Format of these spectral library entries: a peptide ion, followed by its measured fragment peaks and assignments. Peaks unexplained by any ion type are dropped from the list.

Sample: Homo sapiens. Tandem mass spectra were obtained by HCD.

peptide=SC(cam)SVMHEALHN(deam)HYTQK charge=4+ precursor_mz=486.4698
101.071:12 = Q immonium
102.055:10 = E immonium
104.053:13 = M immonium
110.072:100 = H immonium
129.102:83 = y1-H2O
130.086:49 = y1-NH3
133.043:10 = C(cam) immonium
136.076:53 = Y immonium
147.113:69 = y1
159.113:74 = internal SV-CO
187.108:32 = internal SV
220.075:34 = a2
225.099:18 = internal HN(deam)-CO
248.070:44 = b2
253.093:40 = internal HN(deam)
257.161:10 = y2-H2O
258.145:16 = y2-NH3
267.109:13 = internal HE
269.106:22 = internal MH
301.127:11 = internal HY
338.675:31 = y5(2+)
376.220:18 = y3
398.151:9 = internal MHE
451.233:10 = internal HEAL
460.221:15 = y11(3+)
464.716:21 = y7(2+)
503.902:13 = y12(3+)
539.282:21 = y4
565.935:26 = y14(3+)
566.270:34 = y14(3+) 13C
621.297:15 = y10(2+)
676.343:44 = y5
681.322:9 = y11-NH3(2+)
689.830:18 = y11(2+)
755.347:19 = y12(2+)
791.368:26 = y6
928.425:10 = y7
Assignment confidence: 99%

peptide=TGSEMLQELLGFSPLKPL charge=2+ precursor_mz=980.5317
120.082:15 = F immonium
157.098:4 = internal SP-CO
159.077:4 = b2
167.083:5 = internal SP-H2O
185.093:8 = internal SP
199.073:7 = internal SE-H2O
211.146:25 = y2-H2O
217.083:6 = internal SE
226.156:7 = internal KP
228.099:10 = b3-H2O
229.156:100 = y2
240.099:4 = internal QE-H2O
242.151:4 = internal LQ
242.187:13 = internal LK
246.110:6 = b3
258.110:5 = internal QE
280.167:5 = internal SPL-H2O
298.178:22 = internal SPL
330.114:6 = internal SEM-H2O
339.241:71 = y3-H2O
348.124:6 = internal SEM
357.143:12 = b4-H2O
357.251:20 = y3
375.152:8 = b4
426.273:24 = internal SPLK
488.185:12 = b5-H2O
506.194:6 = b5
567.390:18 = y5
601.267:12 = b6-H2O
619.278:5 = b6
654.419:15 = y6
729.324:2 = b7-H2O
730.318:6 = b7-NH3
858.376:4 = b8-H2O
858.514:16 = y8
876.380:4 = b8
989.470:6 = b9
1213.729:5 = y11
1324.751:5 = y12-NH3
1341.789:6 = y12
1454.856:4 = y13
Assignment confidence: 99%

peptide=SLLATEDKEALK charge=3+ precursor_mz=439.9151
102.056:3 = E immonium
129.102:16 = y1-H2O
130.087:11 = y1-NH3
145.097:3 = internal AT-CO
147.113:19 = y1
157.134:47 = internal LA-CO
173.092:3 = internal AT
173.128:100 = a2
185.128:19 = internal LA
199.180:12 = internal LL-CO
201.123:24 = b2
203.103:3 = internal TE-CO
227.175:4 = internal LL
231.097:3 = internal TE
260.197:3 = y2
314.207:3 = b3
331.234:4 = y3
458.245:3 = y8-H2O(2+)
460.275:3 = y4
467.249:16 = y8(2+)
493.763:6 = y9-H2O(2+)
502.767:17 = y9(2+)
550.306:5 = y10-H2O(2+)
559.310:16 = y10(2+)
588.374:3 = y5
703.399:8 = y6
832.443:6 = y7
933.490:13 = y8
1004.525:5 = y9
Assignment confidence: 99%

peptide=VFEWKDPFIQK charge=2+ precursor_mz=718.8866
120.082:79 = F immonium
129.103:38 = y1-H2O
130.087:24 = y1-NH3
147.114:22 = y1
159.093:41 = W immonium
217.135:16 = internal PF-CO
219.151:56 = a2
245.130:21 = internal PF
247.146:40 = b2
249.125:5 = internal FE-CO
257.163:17 = y2-H2O
258.145:28 = y2-NH3
275.172:16 = y2
277.119:12 = internal FE
315.183:10 = internal WK
358.215:9 = internal PFI
360.157:13 = internal DPF
376.189:20 = b3
388.259:16 = y3
430.211:6 = internal WKD
473.245:10 = internal DPFI
486.274:13 = internal PFIQ
531.292:5 = y8(2+)
562.273:10 = b4
632.379:100 = y5
730.390:5 = y6-NH3
747.407:5 = y6
805.389:16 = b6
875.509:16 = y7
1049.525:8 = b8
1061.589:16 = y8
Assignment confidence: 99%